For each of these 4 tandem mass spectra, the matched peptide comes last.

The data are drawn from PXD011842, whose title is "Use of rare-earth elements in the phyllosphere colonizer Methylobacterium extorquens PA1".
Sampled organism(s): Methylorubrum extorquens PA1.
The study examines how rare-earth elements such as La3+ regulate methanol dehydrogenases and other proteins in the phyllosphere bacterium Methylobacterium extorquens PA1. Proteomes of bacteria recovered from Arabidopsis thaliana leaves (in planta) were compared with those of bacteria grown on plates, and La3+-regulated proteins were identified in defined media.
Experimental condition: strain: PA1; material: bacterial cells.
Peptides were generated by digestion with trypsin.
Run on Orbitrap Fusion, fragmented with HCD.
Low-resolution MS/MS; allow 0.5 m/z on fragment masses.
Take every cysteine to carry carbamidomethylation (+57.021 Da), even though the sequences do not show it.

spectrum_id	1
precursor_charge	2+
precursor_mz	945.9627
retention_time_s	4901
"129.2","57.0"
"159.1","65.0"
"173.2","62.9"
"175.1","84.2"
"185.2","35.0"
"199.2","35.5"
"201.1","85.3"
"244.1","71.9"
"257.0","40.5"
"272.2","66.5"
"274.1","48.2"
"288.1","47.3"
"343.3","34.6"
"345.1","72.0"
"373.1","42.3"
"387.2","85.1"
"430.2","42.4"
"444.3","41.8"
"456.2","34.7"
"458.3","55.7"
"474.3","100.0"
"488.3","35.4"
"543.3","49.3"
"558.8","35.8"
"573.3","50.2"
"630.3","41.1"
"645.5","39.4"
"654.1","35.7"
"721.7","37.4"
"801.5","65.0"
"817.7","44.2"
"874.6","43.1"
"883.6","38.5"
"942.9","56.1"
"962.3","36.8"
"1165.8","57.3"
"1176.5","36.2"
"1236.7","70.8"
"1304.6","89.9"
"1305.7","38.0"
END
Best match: SLAW[+15.9949]IQDDELMEVTPK
Confidence: 95%
Competing matches: -
Formula: C83H131N19O29S; Protein: Large ribosomal subunit assembly factor BipA (typA, A0A1S1P7R4)
Annotation: 345.1: y3, 444.3: y4, 573.3: y5, 1176.5: y10, 1304.6: y11, 201.1: b2, 272.2: b3, 474.3: b4, 129.2: y1-H2O, 456.2: b4-H2O, 173.2: a2, 244.1: y2 or a3, 1305.7: y11 iso1

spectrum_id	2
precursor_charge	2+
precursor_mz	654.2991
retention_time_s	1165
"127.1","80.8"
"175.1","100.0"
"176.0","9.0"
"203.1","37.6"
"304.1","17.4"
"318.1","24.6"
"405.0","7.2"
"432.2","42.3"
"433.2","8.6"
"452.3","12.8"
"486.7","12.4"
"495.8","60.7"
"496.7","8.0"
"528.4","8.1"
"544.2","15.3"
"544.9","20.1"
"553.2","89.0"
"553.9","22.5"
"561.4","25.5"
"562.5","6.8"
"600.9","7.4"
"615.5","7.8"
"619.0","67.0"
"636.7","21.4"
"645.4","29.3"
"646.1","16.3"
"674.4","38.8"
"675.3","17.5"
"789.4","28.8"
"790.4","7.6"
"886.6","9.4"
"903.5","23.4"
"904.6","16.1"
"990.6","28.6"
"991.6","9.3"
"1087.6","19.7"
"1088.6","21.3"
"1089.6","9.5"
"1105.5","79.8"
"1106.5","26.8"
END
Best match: AMDSNDLEKER
Confidence: 99%
Competing matches: -
Formula: C51H86N16O22S; Protein: Large ribosomal subunit assembly factor BipA (typA, A0A1S1P7R4)
Annotation: 304.1: y2, 432.2: y3, 561.4: y4, 674.4: y5, 789.4: y6, 903.5: y7, 452.3: y7++, 990.6: y8, 495.8: y8++, 1105.5: y9, 553.2: y9++, 619.0: y10++, 203.1: b2, 318.1: b3, 405.0: b4, 486.7: y8-H2O++, 1087.6: y9-H2O, 1088.6: y9-NH3, 175.1: a2 or y1, 544.2: y4-NH3 or y9-H2O++, 645.4: precursor-H2O++, 646.1: precursor-NH3++, 433.2: y3 iso1, 562.5: y4 iso1, 675.3: y5 iso1, 790.4: y6 iso1, 904.6: y7 iso1, 991.6: y8 iso1, 1089.6: y9-NH3 iso1, 1106.5: y9 iso1

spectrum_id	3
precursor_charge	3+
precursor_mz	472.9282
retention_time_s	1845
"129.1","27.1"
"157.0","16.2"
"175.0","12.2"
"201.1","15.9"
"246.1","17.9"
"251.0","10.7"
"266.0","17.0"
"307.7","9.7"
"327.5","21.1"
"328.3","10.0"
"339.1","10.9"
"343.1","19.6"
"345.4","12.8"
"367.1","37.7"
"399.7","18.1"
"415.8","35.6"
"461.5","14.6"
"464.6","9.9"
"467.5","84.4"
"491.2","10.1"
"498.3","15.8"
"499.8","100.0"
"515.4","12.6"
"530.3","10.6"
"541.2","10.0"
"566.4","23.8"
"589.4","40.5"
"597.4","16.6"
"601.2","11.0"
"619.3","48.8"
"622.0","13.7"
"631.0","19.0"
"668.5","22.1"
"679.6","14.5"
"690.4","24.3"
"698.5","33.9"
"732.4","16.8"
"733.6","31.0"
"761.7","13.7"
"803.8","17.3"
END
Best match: REGFEIAVSRPR
Confidence: 99%
Competing matches: -
Formula: C61H101N21O18; Protein: Large ribosomal subunit assembly factor BipA (typA, A0A1S1P7R4)
Annotation: 175.0: y1, 515.4: y4, 307.7: y5++, 399.7: y7++, 464.6: y8++, 566.4: y10++, 631.0: y11++, 619.3: b5, 732.4: b6, 367.1: b6++, 498.3: y4-NH3, 597.4: y5-NH3, 601.2: b5-H2O, 129.1: a1, 343.1: b3 or y6++, 622.0: b11++ or y11-H2O++

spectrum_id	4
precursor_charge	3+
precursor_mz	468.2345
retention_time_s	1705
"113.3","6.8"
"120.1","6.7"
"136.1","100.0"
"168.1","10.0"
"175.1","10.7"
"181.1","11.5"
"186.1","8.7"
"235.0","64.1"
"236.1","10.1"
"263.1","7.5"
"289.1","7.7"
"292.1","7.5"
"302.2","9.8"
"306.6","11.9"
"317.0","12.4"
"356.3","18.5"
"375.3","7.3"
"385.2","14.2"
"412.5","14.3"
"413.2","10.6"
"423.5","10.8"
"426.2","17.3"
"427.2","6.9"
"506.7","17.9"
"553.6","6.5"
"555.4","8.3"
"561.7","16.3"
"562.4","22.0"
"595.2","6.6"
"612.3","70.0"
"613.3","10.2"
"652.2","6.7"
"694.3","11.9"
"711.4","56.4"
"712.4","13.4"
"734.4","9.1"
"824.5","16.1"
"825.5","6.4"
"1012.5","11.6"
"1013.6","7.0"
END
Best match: VYQGMIVGEHNR
Confidence: 99%
Competing matches: -
Formula: C60H95N19O18S; Protein: Large ribosomal subunit assembly factor BipA (typA, A0A1S1P7R4)
Annotation: 175.1: y1, 289.1: y2, 426.2: y3, 555.4: y4, 612.3: y5, 306.6: y5++, 711.4: y6, 356.3: y6++, 824.5: y7, 1012.5: y9, 506.7: y9++, 652.2: y11++, 263.1: b2, 595.2: y5-NH3, 235.0: a2, 136.1: imm(Y), 427.2: y3 iso1, 613.3: y5 iso1, 712.4: y6 iso1, 825.5: y7 iso1, 1013.6: y9 iso1